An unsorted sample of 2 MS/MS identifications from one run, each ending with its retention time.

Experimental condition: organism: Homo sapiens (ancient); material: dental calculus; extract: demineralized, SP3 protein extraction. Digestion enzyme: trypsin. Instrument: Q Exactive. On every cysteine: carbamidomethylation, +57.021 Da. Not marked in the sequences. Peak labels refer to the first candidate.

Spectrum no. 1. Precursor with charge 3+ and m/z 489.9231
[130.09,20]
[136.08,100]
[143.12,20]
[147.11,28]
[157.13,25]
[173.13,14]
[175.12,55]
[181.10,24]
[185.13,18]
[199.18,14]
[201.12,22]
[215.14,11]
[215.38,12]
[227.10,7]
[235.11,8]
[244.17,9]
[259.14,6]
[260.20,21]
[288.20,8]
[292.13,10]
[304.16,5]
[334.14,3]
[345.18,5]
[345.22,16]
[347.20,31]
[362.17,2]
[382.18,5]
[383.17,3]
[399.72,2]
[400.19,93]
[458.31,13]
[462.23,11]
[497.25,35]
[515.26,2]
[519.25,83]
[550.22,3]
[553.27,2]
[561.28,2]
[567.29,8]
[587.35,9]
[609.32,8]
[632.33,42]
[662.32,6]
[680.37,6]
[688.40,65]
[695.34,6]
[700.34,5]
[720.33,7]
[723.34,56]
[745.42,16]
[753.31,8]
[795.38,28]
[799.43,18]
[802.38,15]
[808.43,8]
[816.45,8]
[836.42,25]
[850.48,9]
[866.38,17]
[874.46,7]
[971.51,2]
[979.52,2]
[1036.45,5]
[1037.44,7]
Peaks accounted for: y1 at 175.12, internal PQ(deam) at 227.10, y2-NH3 at 259.14, y3 at 347.20, b7^2 at 362.17, b4-H2O at 382.18, b4-NH3 at 383.17, b4 at 400.19, y4 at 462.23, b5 at 497.25, y5 at 519.25, b11^2 at 561.28, y6 at 632.33, a7 at 695.34, b7 at 723.34, y7 at 745.42, a8 at 808.43, b8 at 836.42, y8 at 874.46, y9 at 971.51
Proposed sequence: RAGDPPQ(deam)LIGN(deam)ATR [0.99]
Elution time: 42.3 minutes

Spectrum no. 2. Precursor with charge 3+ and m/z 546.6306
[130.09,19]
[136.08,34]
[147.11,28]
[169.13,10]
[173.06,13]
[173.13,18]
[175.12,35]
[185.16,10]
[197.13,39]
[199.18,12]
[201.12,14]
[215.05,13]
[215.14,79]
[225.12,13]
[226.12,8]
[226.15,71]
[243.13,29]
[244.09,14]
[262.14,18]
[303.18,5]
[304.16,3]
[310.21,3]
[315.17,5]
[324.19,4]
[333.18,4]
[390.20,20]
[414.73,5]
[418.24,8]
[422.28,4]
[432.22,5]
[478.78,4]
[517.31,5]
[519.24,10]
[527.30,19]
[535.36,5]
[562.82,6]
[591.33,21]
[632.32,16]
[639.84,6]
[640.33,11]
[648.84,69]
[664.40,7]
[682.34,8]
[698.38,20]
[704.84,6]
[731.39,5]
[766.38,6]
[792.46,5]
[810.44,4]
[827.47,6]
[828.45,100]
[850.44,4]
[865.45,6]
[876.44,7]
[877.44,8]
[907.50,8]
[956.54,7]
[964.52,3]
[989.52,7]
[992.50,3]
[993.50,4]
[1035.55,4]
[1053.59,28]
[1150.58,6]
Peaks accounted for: y1-NH3 at 130.09, y1 at 147.11, internal PV-CO at 169.13, internal DG at 173.06, internal PV at 197.13, a2 at 215.14, b2-H2O at 225.12, internal GAP at 226.12, internal PK at 226.15, b2 at 243.13, internal DGA at 244.09, y2 at 262.14, internal PVL at 310.21, y3-H2O at 315.17, b3-H2O at 324.19, y3 at 333.18, y4 at 390.20, y8^2 at 414.73, internal PKPV at 422.28, y9^2 at 478.78, y5 at 519.24, y10^2 at 527.30, internal PKPVL at 535.36, y11^2 at 562.82, y12^2 at 591.33, y6 at 632.32, y13-H2O^2 at 639.84, y13-NH3^2 at 640.33, y13^2 at 648.84, internal PKPVLE at 664.40, b7 at 682.34, y14^2 at 698.38, y7 at 731.39, b8 at 810.44, y8 at 828.45, b9 at 907.50, y9 at 956.54, b10-NH3 at 989.52, y10 at 1053.59
Proposed sequence: ELVDGAPKPVLEGAN(deam)K [0.99]
Elution time: 45.0 minutes